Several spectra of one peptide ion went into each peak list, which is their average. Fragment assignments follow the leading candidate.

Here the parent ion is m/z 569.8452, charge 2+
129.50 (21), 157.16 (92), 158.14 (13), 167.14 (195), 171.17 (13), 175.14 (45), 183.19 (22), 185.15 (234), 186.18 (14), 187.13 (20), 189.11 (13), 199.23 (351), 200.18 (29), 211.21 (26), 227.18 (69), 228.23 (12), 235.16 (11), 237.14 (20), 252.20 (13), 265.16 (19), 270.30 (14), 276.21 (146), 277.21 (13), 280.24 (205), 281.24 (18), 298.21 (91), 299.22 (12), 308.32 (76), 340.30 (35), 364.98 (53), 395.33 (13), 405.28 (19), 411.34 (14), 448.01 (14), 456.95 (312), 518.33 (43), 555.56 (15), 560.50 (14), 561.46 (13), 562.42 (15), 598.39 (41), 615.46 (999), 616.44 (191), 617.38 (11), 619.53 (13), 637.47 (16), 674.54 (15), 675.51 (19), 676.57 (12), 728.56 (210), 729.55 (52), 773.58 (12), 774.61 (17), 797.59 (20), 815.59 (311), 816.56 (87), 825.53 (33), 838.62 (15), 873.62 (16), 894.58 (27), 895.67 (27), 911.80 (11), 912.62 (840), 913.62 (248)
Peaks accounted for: 175.14 y1 +R, 276.21 y2 +T, 518.33 y4 +LE, 615.46 y5 +P, 308.32 y5^2, 728.56 y6 +L, 364.98 y6^2, 815.59 y7 +S, 912.62 y8 +P, 456.95 y8^2, 227.18 b2 +II, 157.16 y1-18, 598.39 y5-17, 797.59 y7-18, 894.58 y8-18, 895.67 y8-17, 199.23 a2, 616.44 y5 isotope, 729.55 y6 isotope, 816.56 y7 isotope, 913.62 y8 isotope
Best candidate: IIPSLPLETR
Probability correct: 99%
Modifications: none
Elemental formula: C52H91N13O15
Theoretical neutral mass: 1137.6758 Da
Matched intensity: 76%
Backbone bonds with an ion: 7 of 9
Stretches of unproven order: L7-E8

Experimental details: Sampled organism(s): Zea mays. Fragmentation by HCD. Expect fragment mass errors of up to 0.5 m/z.